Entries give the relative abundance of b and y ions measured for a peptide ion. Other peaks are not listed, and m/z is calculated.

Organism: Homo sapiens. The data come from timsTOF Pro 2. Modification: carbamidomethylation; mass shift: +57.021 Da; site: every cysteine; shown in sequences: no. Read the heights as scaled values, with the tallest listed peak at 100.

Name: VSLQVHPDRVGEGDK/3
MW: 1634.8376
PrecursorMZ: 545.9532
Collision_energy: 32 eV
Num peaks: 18
319.1612 58 y_3
380.7010 77 y_7++
428.2504 63 b_4
448.2038 81 y_4
486.7409 98 y_9++
505.2253 80 y_5
527.3188 65 b_5
555.2703 76 y_10++
604.8046 35 y_11++
668.8339 76 y_12++
725.3759 82 y_13++
760.3948 35 y_7
768.8919 94 y_14++
875.4218 81 y_8
972.4745 100 y_9
1109.5334 8 y_10
1188.6484 24 b_11
1208.6018 42 y_11

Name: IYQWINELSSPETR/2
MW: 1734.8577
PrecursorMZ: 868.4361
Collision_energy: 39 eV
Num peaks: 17
405.2092 71 y_3
405.2133 41 b_3
502.2620 93 y_4
589.2940 66 y_5
591.2925 100 b_4
676.3260 83 y_6
704.3766 9 b_5
789.4101 41 y_7
818.4196 39 b_6
918.4527 77 y_8
947.4622 44 b_7
1032.4956 63 y_9
1060.5463 42 b_8
1145.5797 52 y_10
1234.6102 41 b_10
1331.6591 30 y_11
1331.6631 21 b_11

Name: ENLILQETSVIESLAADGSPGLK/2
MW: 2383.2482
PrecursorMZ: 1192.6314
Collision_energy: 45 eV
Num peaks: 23
244.0928 97 b_2
357.1768 84 b_3
414.2711 80 y_4
470.2609 100 b_4
558.3246 57 y_6
583.3450 44 b_5
673.3515 73 y_7
711.4036 60 b_6
744.3887 75 y_8
815.4258 52 y_9
840.4462 24 b_7
928.5098 61 y_10
941.4938 29 b_8
1015.5419 60 y_11
1127.5942 60 b_10
1144.5845 16 y_12
1240.6783 64 b_11
1257.6685 29 y_13
1356.7369 25 y_14
1369.7209 40 b_12
1456.7529 95 b_13
1640.8741 12 b_15
1673.8593 47 y_17